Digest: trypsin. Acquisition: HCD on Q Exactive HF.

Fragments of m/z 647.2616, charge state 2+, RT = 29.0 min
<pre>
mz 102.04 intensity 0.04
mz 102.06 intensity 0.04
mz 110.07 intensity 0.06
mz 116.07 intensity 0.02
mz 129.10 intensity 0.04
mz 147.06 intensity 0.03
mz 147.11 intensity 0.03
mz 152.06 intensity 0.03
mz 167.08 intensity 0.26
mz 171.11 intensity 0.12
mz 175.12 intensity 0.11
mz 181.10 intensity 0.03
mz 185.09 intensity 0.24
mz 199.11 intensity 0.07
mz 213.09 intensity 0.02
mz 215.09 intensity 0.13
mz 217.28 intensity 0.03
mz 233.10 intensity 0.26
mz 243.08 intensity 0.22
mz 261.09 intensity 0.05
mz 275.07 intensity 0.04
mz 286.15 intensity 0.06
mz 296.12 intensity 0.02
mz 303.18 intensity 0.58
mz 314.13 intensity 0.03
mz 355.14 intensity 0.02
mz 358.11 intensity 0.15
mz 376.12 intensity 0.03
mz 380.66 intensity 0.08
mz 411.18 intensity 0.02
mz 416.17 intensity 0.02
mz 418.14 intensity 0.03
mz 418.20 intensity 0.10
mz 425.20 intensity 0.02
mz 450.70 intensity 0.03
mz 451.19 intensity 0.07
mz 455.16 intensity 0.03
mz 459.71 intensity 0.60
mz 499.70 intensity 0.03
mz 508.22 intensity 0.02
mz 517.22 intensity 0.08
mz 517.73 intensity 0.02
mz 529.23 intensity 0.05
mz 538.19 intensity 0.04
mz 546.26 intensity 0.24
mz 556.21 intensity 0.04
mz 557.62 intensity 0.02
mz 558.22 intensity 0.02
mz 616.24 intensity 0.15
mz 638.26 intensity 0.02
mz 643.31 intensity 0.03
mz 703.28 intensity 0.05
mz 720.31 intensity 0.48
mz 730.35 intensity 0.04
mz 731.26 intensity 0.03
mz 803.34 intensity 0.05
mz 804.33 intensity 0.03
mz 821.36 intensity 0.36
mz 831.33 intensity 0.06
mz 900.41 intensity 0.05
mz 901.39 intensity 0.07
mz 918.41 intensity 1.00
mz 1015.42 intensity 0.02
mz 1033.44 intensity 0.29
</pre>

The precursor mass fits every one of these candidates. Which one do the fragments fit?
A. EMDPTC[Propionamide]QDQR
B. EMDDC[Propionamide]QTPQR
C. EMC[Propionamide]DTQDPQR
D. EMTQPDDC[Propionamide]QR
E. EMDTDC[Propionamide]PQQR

(A)
Compare the matched b and y ions: 13 for A, 8 for B, 6 for C, 6 for D and 8 for E.

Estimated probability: 90%
Assignments: 102.06 a1; 171.11 internal-PT-CO; 175.12 y1; 181.10 internal-PT-H2O; 185.09 internal-DP-CO; 199.11 internal-PT; 213.09 internal-DP; 233.10 a2; 243.08 b2-H2O; 261.09 b2; 286.15 y2-NH3; 296.12 internal-DPT-H2O; 303.18 y2; 314.13 internal-DPT; 358.11 b3-H2O; 376.12 b3; 411.18 y6²⁺; 418.20 y3; 450.70 y7-H2O²⁺; 451.19 y7-NH3²⁺; 455.16 b4-H2O; 459.71 y7²⁺; 508.22 y8-H2O²⁺; 517.22 y8²⁺; 529.23 y4-NH3; 546.26 y4; 556.21 b5-H2O; 616.24 internal-PTC[Propionamide]QD; 638.26 p-H2O²⁺; 703.28 y5-NH3; 720.31 y5; 803.34 y6-H2O; 804.33 y6-NH3; 821.36 y6; 918.41 y7; 1015.42 y8-H2O; 1033.44 y8